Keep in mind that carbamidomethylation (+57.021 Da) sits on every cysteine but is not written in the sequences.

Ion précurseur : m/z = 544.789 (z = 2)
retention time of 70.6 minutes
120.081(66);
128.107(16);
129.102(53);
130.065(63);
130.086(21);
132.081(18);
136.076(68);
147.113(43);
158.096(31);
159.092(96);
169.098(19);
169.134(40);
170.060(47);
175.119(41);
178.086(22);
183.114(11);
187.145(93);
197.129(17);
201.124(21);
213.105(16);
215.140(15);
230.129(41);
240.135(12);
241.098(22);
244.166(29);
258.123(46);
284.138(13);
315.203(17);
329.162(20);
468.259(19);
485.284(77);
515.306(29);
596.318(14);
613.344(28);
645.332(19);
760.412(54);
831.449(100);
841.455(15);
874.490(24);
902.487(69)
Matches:
1) WAAFQPVNR, probability 0.90
Molecular formula: C51H73N15O12; Calculated monoisotopic mass: 1087.5563 Da; Explained intensity: 50%; Bond coverage: 6 of 8; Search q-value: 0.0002; Protein's organism: Bombyx mori; Observed mass: 1087.563 Da
Fragment assignments:
120.081(66) "F immonium";
128.107(16) "unknown";
129.102(53) "unknown";
130.065(63) "unknown";
130.086(21) "unknown";
132.081(18) "unknown";
136.076(68) "unknown";
147.113(43) "unknown";
158.096(31) "unknown";
159.092(96) "W immonium";
169.098(19) "unknown";
169.134(40) "internal PV-28";
170.060(47) "unknown";
175.119(41) "y1";
178.086(22) "unknown";
183.114(11) "unknown";
187.145(93) "unknown";
197.129(17) "internal PV";
201.124(21) "unknown";
213.105(16) "unknown";
215.140(15) "unknown";
230.129(41) "a2";
240.135(12) "unknown";
241.098(22) "unknown";
244.166(29) "unknown";
258.123(46) "b2";
284.138(13) "unknown";
315.203(17) "unknown";
329.162(20) "b3";
468.259(19) "y4-17";
485.284(77) "y4";
515.306(29) "unknown";
596.318(14) "y5-17";
613.344(28) "y5";
645.332(19) "unknown";
760.412(54) "y6";
831.449(100) "y7";
841.455(15) "unknown";
874.490(24) "unknown";
902.487(69) "y8"

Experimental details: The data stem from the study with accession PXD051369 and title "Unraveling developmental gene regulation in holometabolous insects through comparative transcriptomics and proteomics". The sample under study is from Bombyx mori. Experimental condition: material: whole animal; time: egg, freshly laid (white); stage: egg. The proteins underwent trypsin digestion. Recorded with HCD fragmentation (instrument: Orbitrap Exploris 480).